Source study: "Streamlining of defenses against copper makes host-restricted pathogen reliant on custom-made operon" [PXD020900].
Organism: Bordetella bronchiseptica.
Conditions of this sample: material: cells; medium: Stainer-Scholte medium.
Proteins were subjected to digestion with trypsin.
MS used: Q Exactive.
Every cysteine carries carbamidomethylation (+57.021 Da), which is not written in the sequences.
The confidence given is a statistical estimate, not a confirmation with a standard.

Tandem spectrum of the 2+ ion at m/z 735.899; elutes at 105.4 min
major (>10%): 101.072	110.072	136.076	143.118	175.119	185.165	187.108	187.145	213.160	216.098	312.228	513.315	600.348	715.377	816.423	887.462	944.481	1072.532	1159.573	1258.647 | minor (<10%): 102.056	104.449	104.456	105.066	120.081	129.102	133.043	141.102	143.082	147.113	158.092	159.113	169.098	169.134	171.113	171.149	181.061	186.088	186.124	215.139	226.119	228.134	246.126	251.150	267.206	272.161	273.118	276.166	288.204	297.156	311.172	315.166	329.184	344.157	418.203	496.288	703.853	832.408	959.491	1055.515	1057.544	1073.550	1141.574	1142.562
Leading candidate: LVVSQGATDSPQLR
Certainty: 0.99
Modifications: none
Molecular formula: C62H107N19O22
Matched intensity: 77%
Bonds covered: 11 of 13
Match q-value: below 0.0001
Protein: Probable parvulin-type peptidyl-prolyl cis-trans isomerase (BB3803, Q7WCX5)
Residues: 41-54
Species: Bordetella bronchiseptica
Measured neutral mass: 1469.783 Da
Peak assignments:
mz,ion
101.072,Imm-Q
158.092,y1-17
159.113,internal VS-28
169.098,internal VS-18
175.119,y1
185.165,a2
186.088,internal QG
187.108,internal VS
213.160,b2
216.098,internal SQ
226.119,internal PQ
273.118,internal SQG
288.204,y2
297.156,internal VSQ-18
312.228,b3
315.166,internal VSQ
344.157,internal SQGA
496.288,y4-17
513.315,y4
600.348,y5
715.377,y6
816.423,y7
887.462,y8
944.481,y9
1055.515,y10-17
1072.532,y10
1159.573,y11
1258.647,y12